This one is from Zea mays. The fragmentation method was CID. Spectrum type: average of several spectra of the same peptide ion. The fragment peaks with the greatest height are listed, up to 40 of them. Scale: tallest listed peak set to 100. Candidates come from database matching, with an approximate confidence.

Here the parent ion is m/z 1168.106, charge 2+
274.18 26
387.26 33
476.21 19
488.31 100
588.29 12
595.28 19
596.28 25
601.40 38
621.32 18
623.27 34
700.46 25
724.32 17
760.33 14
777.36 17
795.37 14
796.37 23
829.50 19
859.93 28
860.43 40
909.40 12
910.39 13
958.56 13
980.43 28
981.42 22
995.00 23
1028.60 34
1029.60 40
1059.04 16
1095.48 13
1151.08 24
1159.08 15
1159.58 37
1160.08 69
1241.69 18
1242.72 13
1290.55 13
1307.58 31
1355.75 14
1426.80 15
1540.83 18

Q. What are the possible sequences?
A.
- FAQEFTANANNVAQEVITLVR (confident, 99%)

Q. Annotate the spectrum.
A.
mz,ion
488.31,y4
1160.08,p-NH3++ isotope
1029.60,y9 isotope
601.40,y5
1159.58,p-NH3++
623.27,b5
1028.60,y9
387.26,y3
1307.58,b12
980.43,b9
274.18,y2
700.46,y6
995.00,y18++
981.42,b9 isotope
476.21,b4
829.50,y7
595.28,a5
1540.83,y14
1241.69,y11
777.36,b7-H2O
724.32,b6
1059.04,y19++
1426.80,y13
1159.08,p-H2O++
1355.75,y12
795.37,b7
1290.55,b12-NH3
910.39,b8 isotope
909.40,b8

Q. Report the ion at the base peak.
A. The annotation at m/z 488.31 is y4, which stands for the last 4 residues (TLVR), charge 1+.

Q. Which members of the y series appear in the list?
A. y2, y3, y4, y5, y6, y7, y9, y11, y12, y13, y14, y18 and y19.

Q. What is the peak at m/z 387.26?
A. The ion observed at m/z 387.26 is y3. It represents the last 3 residues (LVR), charge 1+.

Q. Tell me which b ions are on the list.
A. b4, b5, b6, b7, b8, b9 and b12.